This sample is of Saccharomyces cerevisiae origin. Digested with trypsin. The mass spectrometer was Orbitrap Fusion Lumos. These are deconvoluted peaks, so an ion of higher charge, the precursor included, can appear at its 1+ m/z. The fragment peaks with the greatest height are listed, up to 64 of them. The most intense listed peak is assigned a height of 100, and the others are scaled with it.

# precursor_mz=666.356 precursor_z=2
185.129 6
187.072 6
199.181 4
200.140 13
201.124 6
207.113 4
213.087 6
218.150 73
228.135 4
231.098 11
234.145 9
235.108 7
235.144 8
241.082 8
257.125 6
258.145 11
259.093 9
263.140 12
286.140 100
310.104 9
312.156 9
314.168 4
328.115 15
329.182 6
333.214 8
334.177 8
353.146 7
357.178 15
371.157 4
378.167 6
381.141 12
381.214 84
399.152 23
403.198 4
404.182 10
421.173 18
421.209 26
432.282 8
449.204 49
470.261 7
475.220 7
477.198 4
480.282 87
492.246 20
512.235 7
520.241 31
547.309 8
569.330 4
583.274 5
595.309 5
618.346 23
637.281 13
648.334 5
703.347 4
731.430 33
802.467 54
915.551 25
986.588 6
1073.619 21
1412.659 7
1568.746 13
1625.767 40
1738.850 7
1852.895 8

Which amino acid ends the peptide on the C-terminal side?
Residue: lysine (K).

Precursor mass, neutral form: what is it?
It comes to 1330.697 Da, via (m/z − 1.00728) × 2.

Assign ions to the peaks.
234.145 = y2, 333.214 = y3, 432.282 = y4, 547.309 = y5, 618.346 = y6, 731.430 = y7, 802.467 = y8, 915.551 = y9, 986.588 = y10, 1073.619 = y11, 259.093 = b2, 241.082 = b2-H2O, 328.115 = b3-H2O, 399.152 = b4-H2O, 512.235 = b5-H2O, 583.274 = b6-H2O, 231.098 = a2, 286.140 = int. ADV

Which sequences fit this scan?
{"EESALAIADVVSK": "99%"}

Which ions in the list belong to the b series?
b2.

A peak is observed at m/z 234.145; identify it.
m/z 234.145 is labelled y2, which refers to the last 2 residues (SK), charge 1+.